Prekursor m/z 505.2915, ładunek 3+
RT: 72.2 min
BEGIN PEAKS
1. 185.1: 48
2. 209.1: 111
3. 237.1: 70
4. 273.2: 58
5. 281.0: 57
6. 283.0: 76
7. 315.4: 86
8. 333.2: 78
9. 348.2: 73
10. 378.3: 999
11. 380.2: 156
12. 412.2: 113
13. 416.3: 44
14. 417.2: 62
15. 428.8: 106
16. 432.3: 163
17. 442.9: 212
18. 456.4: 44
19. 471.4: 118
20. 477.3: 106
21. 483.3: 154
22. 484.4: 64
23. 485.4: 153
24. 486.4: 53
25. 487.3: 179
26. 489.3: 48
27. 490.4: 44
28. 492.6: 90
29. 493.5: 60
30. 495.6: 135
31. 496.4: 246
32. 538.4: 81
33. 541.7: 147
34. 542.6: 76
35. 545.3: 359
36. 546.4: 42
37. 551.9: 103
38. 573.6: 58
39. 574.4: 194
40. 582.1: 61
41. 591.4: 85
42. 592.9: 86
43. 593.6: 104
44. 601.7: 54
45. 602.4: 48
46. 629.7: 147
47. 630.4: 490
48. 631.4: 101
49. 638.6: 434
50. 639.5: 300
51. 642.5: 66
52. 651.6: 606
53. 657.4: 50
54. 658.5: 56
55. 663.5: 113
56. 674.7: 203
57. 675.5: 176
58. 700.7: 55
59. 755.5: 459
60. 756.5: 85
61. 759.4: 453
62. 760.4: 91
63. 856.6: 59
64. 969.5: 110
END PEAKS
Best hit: LGIQAFEPILVEGK (prob. 0.99)
Molecular formula: C71H116N16O20 | Matched intensity: 53% | Bond coverage: 8 of 13 | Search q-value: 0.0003 | Protein: DNA-directed RNA polymerase subunit beta' (rpoC, Q18CF3) | Protein positions: 421-434 | Taxon: Clostridioides difficile | Neutral mass: 1512.853 Da | Order not shown by the fragments: L1-Q4, E12-K14
Peak identities:
* 273.2 = y5 2+
* 333.2 = y3
* 378.3 = y7 2+
* 380.2 = b7 2+
* 412.2 = b4
* 428.8 = b8 2+
* 432.3 = y4
* 442.9 = y8 2+
* 483.3 = b5
* 484.4 = b5 13C
* 485.4 = b9 2+
* 541.7 = b10 2+
* 545.3 = y5
* 546.4 = y5 13C
* 551.9 = y10 2+
* 591.4 = b11 2+
* 602.4 = a6
* 630.4 = b6
* 631.4 = b6 13C
* 658.5 = y6
* 663.5 = y12-H2O 2+
* 755.5 = y7
* 756.5 = y7 13C
* 759.4 = b7
* 760.4 = b7 13C
* 856.6 = b8
* 969.5 = b9

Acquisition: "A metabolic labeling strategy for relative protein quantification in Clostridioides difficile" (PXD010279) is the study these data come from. Sample: Clostridioides difficile 630. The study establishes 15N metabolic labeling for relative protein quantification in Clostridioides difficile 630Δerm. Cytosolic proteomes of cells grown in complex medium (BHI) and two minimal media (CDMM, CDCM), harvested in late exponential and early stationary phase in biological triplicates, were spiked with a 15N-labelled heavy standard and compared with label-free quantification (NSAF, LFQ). Sample details: strain: 630Δerm; material: cells; extract: cytosolic protein fraction; medium: brain heart infusion (BHI) complex medium; time: late exponential phase; internal standard: 15N-labelled cells grown on 15N-CDCM. Digestion was done with trypsin. How were the spectra acquired? On LTQ Orbitrap Velos, using CID. Expect fragment mass errors of up to 0.5 m/z.